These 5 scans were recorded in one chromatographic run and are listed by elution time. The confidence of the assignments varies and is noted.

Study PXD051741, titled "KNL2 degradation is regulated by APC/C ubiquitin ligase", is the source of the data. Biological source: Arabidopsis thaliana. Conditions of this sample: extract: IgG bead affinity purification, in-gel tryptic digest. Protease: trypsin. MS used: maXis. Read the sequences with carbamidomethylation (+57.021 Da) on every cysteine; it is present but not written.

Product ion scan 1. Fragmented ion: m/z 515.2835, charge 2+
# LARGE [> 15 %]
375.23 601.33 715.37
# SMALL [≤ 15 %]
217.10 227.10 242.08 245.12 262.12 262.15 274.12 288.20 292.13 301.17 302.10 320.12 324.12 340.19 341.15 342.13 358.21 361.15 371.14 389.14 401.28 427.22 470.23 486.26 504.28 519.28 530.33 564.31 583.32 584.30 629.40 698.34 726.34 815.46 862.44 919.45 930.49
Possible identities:
1. VDGEVEILR	90%
Share of listed intensity explained: 7%
Fragment ions: 288.20: y2, 401.28: y3, 530.33: y4, 629.40: y5, 815.46: y7, 930.49: y8

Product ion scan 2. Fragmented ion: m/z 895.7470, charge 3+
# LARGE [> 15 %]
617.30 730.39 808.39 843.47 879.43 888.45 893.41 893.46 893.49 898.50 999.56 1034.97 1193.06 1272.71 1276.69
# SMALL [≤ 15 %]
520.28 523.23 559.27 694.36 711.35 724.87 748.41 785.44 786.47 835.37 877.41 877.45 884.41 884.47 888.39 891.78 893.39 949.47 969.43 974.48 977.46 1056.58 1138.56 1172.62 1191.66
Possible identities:
1. GNEDSSFGDDYEKEIGVLLGEQQR	60%
Fragment ions: 617.30: y5, 730.39: y6, 843.47: y7, 969.43: b18-H2O²⁺, 999.56: y9, 1034.97: b19²⁺, 1193.06: y21²⁺

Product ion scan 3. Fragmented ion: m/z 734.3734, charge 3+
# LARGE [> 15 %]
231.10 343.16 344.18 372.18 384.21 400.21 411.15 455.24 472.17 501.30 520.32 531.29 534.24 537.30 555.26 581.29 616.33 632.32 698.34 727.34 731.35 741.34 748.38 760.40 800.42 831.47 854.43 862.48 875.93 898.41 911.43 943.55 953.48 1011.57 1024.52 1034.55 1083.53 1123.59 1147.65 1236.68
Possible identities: no reliable match

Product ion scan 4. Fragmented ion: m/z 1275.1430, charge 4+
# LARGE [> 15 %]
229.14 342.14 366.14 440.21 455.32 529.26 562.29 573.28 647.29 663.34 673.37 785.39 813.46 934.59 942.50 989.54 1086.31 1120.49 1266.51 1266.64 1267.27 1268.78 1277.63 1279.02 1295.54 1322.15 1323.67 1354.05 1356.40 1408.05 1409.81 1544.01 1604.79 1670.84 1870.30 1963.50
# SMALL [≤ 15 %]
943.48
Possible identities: no reliable match

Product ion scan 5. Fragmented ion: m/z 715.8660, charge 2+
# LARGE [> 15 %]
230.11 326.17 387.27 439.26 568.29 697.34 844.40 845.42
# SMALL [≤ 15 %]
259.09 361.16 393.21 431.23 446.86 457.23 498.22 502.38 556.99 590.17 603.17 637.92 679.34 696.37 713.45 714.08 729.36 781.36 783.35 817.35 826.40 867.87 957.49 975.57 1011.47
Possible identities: none found